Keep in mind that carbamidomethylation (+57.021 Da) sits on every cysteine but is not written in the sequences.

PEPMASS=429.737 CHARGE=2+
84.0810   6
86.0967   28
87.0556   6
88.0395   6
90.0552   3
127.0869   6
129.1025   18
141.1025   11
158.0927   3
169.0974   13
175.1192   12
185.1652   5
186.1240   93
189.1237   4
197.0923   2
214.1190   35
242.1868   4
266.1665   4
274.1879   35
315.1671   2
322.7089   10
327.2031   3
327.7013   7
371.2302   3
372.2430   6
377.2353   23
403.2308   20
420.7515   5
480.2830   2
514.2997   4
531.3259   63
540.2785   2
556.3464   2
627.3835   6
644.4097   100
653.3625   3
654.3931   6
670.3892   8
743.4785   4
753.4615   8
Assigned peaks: 644.41 = y5, 531.33 = y4, 86.10 = Imm-L/I, 403.23 = y3, 175.12 = y1, 322.71 = y5^2, 84.08 = Imm-K-NH3, 627.38 = y5-NH3, 514.30 = y4-NH3, 242.19 = internal LK, 266.17 = y4^2, 158.09 = y1-NH3
Top hit: [Acetyl]-GN[Deamidated]LKIN[Deamidated]R
Confidence: near certain
Chemical formula: C36H63N11O13 | Precursor neutral mass: 857.459 Da

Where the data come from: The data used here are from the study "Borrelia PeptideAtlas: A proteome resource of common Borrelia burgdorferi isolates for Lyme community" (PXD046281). The sample derives from Borreliella burgdorferi. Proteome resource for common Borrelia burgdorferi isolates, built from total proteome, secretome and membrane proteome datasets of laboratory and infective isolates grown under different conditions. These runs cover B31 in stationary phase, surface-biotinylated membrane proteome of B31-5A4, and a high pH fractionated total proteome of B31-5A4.